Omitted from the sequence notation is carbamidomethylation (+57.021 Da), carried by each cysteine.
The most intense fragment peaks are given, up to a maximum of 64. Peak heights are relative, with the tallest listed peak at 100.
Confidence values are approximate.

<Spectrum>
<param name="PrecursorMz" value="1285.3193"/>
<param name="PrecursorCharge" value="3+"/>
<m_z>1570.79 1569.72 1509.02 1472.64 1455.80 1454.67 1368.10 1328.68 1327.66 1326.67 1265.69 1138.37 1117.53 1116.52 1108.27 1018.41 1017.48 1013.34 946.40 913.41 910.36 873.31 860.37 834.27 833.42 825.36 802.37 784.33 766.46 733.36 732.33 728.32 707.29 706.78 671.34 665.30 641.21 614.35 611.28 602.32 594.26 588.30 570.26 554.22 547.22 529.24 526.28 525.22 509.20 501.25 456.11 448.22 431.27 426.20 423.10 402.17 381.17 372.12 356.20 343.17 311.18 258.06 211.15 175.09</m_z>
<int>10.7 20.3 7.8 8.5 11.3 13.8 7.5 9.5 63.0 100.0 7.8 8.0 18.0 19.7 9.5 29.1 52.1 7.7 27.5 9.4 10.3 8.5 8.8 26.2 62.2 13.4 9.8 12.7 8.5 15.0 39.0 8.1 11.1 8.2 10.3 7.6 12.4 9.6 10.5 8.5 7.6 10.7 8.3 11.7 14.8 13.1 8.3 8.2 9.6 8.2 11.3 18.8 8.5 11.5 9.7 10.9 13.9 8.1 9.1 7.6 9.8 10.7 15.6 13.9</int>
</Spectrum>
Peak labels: y1 175.09 | y4 448.22 | y5 547.22 | y7 732.33 | y8 833.42 | y9 946.40 | y10 1017.48 | y10^2 509.20 | y11 1116.52 | y13 1326.67 | y16 1569.72 | b5 501.25 | b6 588.30 | b8 802.37 | b11 1013.34 | y5-18 529.24 | b6-18 570.26 | b7-18 671.34 | b8-18 784.33 | y15 or b31^2 1454.67 | y7 isotope 733.36 | y8 isotope 834.27 | y10 isotope 1018.41 | y13 isotope 1327.66 | y16 isotope 1570.79
ID: AGVCLSTLGPGATNLMTGVADANLDGAPLVAITGQVGTDR
Probability: 0.90
Mass error: +0.3 ppm
Matched intensity: 62%
Bonds covered: 14 of 39
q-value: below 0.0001
Source protein: Acetolactate synthase, large subunit (Tery_1928, Q113Z1)
Observed mass: 3852.936 Da

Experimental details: Origin (species): Trichodesmium erythraeum IMS101. Recorded for this sample: strain: IMS101. The proteins underwent trypsin digestion. Tandem mass spectra were obtained on Orbitrap Fusion. Fragment tolerance: 0.5 m/z.